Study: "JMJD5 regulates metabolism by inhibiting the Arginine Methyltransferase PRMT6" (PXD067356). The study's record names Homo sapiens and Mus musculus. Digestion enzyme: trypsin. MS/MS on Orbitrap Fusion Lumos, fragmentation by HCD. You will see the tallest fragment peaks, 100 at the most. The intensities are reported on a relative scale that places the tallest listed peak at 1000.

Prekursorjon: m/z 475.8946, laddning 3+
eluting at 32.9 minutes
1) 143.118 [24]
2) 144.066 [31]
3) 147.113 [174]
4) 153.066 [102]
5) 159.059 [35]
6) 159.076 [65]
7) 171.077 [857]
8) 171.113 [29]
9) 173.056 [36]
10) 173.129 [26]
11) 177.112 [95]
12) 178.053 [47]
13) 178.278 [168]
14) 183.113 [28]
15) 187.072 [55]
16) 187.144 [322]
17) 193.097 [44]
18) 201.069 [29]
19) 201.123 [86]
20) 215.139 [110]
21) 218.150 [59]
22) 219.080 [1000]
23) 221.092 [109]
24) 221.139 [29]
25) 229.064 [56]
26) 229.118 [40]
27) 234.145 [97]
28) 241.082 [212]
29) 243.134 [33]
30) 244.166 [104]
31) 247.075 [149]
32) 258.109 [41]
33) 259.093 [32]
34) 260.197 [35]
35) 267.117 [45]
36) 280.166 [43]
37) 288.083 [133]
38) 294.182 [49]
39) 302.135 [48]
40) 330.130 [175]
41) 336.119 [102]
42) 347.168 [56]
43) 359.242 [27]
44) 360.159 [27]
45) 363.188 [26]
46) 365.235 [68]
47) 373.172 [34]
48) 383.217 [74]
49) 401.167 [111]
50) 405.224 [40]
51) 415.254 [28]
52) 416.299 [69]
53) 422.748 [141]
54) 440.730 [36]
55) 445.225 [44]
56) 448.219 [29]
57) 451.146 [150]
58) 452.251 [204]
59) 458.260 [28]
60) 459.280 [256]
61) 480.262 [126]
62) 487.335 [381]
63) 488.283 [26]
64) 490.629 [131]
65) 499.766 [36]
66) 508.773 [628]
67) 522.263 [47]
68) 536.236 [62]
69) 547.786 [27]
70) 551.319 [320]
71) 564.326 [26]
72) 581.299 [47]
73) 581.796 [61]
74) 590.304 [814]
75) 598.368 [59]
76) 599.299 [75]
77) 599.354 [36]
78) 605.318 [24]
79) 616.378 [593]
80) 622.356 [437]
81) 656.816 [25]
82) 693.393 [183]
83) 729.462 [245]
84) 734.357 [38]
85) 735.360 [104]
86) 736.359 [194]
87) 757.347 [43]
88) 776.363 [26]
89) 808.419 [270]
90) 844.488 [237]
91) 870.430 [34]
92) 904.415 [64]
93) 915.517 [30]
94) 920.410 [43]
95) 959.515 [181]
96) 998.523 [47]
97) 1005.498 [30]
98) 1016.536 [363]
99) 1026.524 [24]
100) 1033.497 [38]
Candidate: DMYGDDLEARIK
ID confidence: 0.99
Modifications: none | Precursor mass error: +1.0 ppm | Share of listed intensity explained: 52% | Backbone bonds with an ion: 10 of 11 | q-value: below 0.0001 | Precursor neutral mass: 1424.662 Da
Peak labels: 219.08: a2+; 590.30: y10++; 508.77: y9++; 616.38: y5+; 487.34: y4+; 1016.54: y9+; 729.46: y6+; 844.49: y7+; 959.52: y8+; 147.11: y1+; 451.15: int(YGDD); 247.08: b2+; 422.75: y7++; 288.08: int(GDD); 480.26: y8++; 401.17: int(GDDL); 215.14: int(LE-CO); 221.09: int(YG); 336.12: int(YGD); 201.12: int(DL-CO); 416.30: y3+; 365.24: y6++; 581.80: y10-NH3++; 598.37: y5-H2O+; 229.06: b2-H2O+; 581.30: y10-H2O++; 998.52: y9-H2O+; 193.10: int(YG-CO); 229.12: int(DL); 173.06: int(GD); 599.35: y5-NH3+; 499.77: y9-H2O++; 260.20: y2+; 243.13: int(LE)